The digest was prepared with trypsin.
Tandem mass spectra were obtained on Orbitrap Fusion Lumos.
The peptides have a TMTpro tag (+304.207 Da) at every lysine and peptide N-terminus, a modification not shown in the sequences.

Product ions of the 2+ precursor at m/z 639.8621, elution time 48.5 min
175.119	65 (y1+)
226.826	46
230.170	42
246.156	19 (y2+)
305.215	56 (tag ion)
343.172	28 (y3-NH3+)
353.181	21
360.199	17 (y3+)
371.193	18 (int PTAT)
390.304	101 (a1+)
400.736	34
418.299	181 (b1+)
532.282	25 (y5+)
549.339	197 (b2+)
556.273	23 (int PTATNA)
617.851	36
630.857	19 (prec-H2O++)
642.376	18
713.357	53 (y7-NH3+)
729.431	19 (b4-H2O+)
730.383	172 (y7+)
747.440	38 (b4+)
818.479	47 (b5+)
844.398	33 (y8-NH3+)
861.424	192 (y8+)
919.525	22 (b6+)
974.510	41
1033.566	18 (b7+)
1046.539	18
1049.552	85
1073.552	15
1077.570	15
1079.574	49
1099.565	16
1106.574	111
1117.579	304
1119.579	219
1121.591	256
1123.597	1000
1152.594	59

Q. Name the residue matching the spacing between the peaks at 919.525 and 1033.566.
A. Peak-to-peak difference 114.041; matches asparagine (N), residue mass 114.043.

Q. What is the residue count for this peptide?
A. Length: 9 residues.

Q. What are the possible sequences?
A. IMPTATNAR, 99%

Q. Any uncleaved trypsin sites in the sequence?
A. None present.

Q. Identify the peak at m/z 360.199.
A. At m/z 360.199: y3+, corresponding to the last 3 residues (NAR), charge 1+.